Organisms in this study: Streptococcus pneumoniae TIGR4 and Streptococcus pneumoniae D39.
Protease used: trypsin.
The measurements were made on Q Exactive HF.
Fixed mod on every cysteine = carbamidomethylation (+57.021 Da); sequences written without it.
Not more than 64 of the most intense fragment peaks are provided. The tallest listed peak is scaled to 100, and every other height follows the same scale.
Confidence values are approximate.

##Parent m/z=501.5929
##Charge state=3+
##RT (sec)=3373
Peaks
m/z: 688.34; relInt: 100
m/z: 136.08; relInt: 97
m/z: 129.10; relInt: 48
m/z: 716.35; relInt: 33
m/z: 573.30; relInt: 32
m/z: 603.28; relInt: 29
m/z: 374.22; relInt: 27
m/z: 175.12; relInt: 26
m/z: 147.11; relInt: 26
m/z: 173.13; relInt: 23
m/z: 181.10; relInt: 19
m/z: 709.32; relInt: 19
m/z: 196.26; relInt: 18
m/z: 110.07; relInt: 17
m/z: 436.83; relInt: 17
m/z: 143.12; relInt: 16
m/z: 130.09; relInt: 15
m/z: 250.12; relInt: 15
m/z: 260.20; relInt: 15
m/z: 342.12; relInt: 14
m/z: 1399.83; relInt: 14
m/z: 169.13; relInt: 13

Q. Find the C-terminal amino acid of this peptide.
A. Residue: arginine (R).

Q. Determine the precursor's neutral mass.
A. 1501.757 Da, where the mass equals 3 times (m/z − 1.00728).

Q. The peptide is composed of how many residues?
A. 13 residues long.

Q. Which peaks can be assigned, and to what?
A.
- 175.12: y1
- 374.22: y3
- 573.30: y5
- 688.34: y6
- 603.28: b5
- 716.35: b6

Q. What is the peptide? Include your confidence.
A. KIDMDLVDAQQAR
Confidence in the match: 99%

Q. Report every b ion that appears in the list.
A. b5 and b6.